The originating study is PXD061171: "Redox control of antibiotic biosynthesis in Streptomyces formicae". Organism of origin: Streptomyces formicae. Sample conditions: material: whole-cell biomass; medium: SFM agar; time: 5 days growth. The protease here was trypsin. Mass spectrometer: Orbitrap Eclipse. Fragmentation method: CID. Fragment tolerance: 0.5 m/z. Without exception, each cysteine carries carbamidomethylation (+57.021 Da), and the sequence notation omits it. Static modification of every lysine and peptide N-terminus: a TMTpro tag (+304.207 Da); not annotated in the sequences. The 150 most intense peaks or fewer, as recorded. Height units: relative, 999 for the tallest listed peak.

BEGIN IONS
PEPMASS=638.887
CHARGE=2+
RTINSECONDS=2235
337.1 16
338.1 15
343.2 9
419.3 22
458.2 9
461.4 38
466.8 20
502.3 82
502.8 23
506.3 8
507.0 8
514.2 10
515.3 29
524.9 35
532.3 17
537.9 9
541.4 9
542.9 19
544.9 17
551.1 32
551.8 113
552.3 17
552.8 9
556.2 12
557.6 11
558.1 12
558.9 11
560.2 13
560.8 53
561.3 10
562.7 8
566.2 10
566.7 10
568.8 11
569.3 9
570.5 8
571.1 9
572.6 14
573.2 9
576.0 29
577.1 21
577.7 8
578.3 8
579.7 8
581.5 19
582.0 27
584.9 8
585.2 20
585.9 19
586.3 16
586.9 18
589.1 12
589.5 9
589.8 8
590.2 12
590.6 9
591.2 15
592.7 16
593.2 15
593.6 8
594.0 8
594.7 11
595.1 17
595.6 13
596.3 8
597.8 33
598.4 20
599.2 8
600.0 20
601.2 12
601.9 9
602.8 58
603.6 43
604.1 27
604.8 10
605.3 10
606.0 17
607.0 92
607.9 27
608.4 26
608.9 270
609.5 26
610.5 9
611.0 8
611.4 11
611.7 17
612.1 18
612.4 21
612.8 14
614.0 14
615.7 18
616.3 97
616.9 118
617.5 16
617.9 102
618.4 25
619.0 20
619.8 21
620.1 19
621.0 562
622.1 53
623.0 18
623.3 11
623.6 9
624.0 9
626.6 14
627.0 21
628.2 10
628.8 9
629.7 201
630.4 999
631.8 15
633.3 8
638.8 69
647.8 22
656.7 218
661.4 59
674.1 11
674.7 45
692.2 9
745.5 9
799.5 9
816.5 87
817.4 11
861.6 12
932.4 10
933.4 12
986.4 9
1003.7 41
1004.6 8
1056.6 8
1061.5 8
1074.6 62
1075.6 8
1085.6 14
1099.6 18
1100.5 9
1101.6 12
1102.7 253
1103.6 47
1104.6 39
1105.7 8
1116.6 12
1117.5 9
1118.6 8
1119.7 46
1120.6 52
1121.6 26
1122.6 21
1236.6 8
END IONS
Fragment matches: y6 at 616.3; y8 at 816.5; b1 at 461.4; b3 at 661.4; b7 at 1003.7; b7++ at 502.3; b8 at 1102.7; b8++ at 551.8; a8 at 1074.6; parent-H2O++ at 629.7; y8 13C at 817.4; b7 13C at 1004.6; b8 13C at 1103.6
Assignment: RAETVAAVR
Estimated confidence: confident
Elemental formula: C48[13C]7H98N16[15N]2O16
Bonds covered: 4 of 8
Precursor neutral mass: 1275.759 Da